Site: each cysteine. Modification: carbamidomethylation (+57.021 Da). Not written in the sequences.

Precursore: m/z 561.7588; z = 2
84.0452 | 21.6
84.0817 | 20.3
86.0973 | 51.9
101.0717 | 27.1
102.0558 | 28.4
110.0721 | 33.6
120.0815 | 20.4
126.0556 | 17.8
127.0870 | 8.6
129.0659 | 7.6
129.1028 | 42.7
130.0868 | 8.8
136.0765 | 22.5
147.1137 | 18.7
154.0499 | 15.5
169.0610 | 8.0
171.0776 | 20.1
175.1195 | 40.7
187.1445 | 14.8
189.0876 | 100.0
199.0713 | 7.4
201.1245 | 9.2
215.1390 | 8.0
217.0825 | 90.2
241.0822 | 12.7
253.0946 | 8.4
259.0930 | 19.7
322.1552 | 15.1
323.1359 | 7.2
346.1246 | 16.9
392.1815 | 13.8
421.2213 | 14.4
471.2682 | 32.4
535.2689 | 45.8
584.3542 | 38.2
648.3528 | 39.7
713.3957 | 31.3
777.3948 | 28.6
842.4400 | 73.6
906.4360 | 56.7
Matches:
#1 SEEELNVM[Oxidation]R (prob. 99%)
Theoretical neutral mass: 1121.5023 Da
Error: +0.7 ppm
Intensity explained: 70%
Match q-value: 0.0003
Residues the ladder does not order: S1-E2
Annotated peaks: 189.0876 = a2+, 217.0825 = b2+, 842.4400 = y7-CH4SO+, 906.4360 = y7+, 86.0973 = L/I immonium, 535.2689 = y4+, 175.1195 = y1+, 648.3528 = y5+, 584.3542 = y5-CH4SO+, 471.2682 = y4-CH4SO+, 713.3957 = y6-CH4SO+, 777.3948 = y6+, 102.0558 = E immonium, 84.0452 = E-H2O immonium, 259.0930 = int. EE, 346.1246 = b3+, 322.1552 = y2+, 421.2213 = y3+, 241.0822 = int. EE-H2O, 199.0713 = b2-H2O+

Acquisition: Sample species: Enterobacter cloacae. Sample details: strain: ATCC 23355; material: cell lysate; extract: streptavidin enrichment of click-labelled proteins. The digest was prepared with trypsin. Acquired on Q Exactive Plus. Fragment m/z values are singly charged equivalents where a charge could be assigned, and as recorded otherwise.